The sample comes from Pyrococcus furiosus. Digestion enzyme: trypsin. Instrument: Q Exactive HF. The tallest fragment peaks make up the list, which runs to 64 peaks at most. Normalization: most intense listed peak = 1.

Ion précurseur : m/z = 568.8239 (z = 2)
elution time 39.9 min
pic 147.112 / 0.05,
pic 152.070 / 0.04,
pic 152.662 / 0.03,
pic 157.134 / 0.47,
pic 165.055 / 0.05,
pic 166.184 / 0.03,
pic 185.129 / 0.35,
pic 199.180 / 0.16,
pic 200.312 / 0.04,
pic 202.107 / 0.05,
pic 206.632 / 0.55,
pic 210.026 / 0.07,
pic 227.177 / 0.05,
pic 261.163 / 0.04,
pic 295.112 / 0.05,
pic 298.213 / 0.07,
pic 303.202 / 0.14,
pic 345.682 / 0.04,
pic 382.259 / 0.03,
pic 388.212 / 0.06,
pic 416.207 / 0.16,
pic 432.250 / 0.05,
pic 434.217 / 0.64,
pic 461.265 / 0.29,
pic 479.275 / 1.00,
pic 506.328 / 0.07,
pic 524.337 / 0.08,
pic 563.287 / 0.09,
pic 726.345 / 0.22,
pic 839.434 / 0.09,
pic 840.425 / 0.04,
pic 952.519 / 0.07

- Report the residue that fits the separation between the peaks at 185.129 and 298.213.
  It works out to 113.084, which fits leucine or isoleucine (L/I) (residue mass 113.084).

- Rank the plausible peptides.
  - AILIYMEGVK: high

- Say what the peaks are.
  * 147.112 = y1
* 303.202 = y3
* 432.250 = y4
* 563.287 = y5
* 726.345 = y6
* 839.434 = y7
* 952.519 = y8
* 185.129 = b2
* 298.213 = b3
* 157.134 = a2

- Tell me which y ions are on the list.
  y1, y3, y4, y5, y6, y7 and y8.